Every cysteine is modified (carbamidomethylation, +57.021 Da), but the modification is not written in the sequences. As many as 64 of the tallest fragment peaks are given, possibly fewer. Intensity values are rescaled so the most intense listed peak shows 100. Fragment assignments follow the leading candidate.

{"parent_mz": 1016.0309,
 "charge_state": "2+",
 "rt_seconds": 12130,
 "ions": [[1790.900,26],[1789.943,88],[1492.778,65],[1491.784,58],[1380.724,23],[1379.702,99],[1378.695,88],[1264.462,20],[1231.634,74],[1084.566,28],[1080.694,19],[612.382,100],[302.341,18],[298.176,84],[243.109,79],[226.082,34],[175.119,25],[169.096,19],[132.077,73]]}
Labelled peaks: y1 at 175.119 | y6 at 612.382 | y10 at 1084.566 | y11 at 1231.634 | y12 at 1378.695 | y13 at 1491.784 | b2 at 243.109 | b2-NH3 at 226.082 | AP internal at 169.096 | PSI internal at 298.176 | y12 M+1 at 1379.702 | y13 M+1 at 1492.778
Match: NQPSIIFFDEIDGLAPVR
Probability: 90%
PTMs: none | Molecular formula: C93H143N23O28 | Calculated mass: 2030.0473 Da | Mass error: -0.0 ppm | Bond coverage: 7 of 17 | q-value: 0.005 | Residues the ladder does not order: N1-Q2, P3-I5, D9-D12, G13-V17

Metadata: The protease used was trypsin. Analysis was carried out on Q Exactive.